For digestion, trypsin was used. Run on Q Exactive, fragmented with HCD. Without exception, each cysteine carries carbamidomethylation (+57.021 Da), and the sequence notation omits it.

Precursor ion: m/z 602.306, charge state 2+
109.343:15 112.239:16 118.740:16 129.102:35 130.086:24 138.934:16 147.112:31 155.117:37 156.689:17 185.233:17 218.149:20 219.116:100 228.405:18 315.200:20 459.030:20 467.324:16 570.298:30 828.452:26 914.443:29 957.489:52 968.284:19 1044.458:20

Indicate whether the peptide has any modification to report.
Yes (oxidation on M1).

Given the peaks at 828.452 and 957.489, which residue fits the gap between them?
The peaks are 129.037 apart, matching glutamate (E) with residue mass 129.043.

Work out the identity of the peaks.
* 219.116 = a2
* 957.489 = y9
* 129.102 = y1-H2O
* 147.112 = y1
* 828.452 = y8
* 130.086 = y1-NH3
* 315.200 = y3
* 218.149 = y2

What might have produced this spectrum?
M[Oxidation]VEGNDVKPAK (high, 99%)

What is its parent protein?
Uncharacterized protein (LOC112276417, A9SPH7), residues 353 to 363.